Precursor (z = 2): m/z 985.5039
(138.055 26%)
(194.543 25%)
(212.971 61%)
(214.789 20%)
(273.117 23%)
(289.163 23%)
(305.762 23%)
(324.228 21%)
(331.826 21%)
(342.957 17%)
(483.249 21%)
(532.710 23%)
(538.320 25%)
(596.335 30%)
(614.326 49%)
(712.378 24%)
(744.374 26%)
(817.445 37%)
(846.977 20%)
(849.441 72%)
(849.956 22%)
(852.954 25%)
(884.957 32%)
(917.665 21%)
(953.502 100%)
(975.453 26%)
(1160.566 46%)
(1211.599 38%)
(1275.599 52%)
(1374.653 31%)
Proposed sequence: SNAPILVDGKDVM[Oxidation]PEVNR
Certainty: confident
Close rivals: none close
Intensity explained: 69%; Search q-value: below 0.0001; Source protein: Glucose-6-phosphate isomerase (GPI, Q3ZBD7); Protein positions: 107-124; Precursor neutral mass: 1968.993 Da; Order taken from the database: S1-N2, P4-I5, G9-K10, D11-M13, P14-V16, N17-R18
Labelled peaks:
ion	m/z
b3	273.117
y2	289.163
int(PIL)	324.228
b5	483.249
int(PILVD)	538.320
b6	596.335
y5	614.326
y13-CH4SO^2	712.378
y13^2	744.374
y15-CH4SO^2	817.445
y15^2	849.441
y16^2	884.957
precursor-CH4SO^2	953.502
y8	975.453
y10	1160.566
y11-CH4SO	1211.599
y11	1275.599
y12	1374.653

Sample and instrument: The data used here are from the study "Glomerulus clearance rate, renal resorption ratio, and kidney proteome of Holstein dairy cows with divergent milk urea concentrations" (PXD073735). The sample material stems from Bos taurus. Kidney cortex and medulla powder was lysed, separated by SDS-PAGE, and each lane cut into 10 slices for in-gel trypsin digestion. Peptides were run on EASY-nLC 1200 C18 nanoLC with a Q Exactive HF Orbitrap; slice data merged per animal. Conditions of this sample: strain: German Holstein; material: kidney cortex and medulla; medium: total mixed ration, 15% crude protein. Digestion protease: trypsin. Data acquired on Q Exactive HF.